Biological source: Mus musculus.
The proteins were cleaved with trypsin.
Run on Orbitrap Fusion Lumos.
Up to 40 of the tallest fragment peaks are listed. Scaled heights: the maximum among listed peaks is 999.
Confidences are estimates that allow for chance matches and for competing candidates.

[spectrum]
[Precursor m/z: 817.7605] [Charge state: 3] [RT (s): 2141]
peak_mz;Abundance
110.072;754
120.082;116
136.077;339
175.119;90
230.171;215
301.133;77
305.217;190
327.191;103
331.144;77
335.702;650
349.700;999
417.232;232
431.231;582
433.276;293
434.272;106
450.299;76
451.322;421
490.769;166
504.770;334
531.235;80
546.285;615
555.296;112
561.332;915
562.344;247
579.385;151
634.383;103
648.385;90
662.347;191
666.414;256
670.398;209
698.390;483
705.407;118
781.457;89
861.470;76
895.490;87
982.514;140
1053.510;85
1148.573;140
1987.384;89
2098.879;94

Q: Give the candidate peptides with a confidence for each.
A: {"[TMTpro]-QQHYFTVNFSNDSQK[TMTpro]": 0.99}

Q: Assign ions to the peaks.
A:
imm(H) 110.07
imm(F) 120.08
imm(Y) 136.08
internal HY 301.13
intact tag 305.22
b3++ 349.70
b4++ 431.23
b1 433.28
y1 451.32
b5++ 504.77
b6-H2O++ 546.29
b6++ 555.30
b2 561.33
y2-NH3 562.34
y2 579.39
y3 666.41
a3 670.40
b3 698.39
y4 781.46
b4 861.47
y5 895.49
y6 982.51

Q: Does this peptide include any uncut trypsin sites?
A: No, none.

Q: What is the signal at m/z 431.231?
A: That peak, m/z 431.231, is b4++: the first 4 residues (QQHY), charge 2+.

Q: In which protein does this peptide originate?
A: Ras-specific guanine nucleotide-releasing factor 1 (Rasgrf1, P27671), residues 92 to 106.

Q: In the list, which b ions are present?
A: b1, b2, b3, b4, b5 and b6.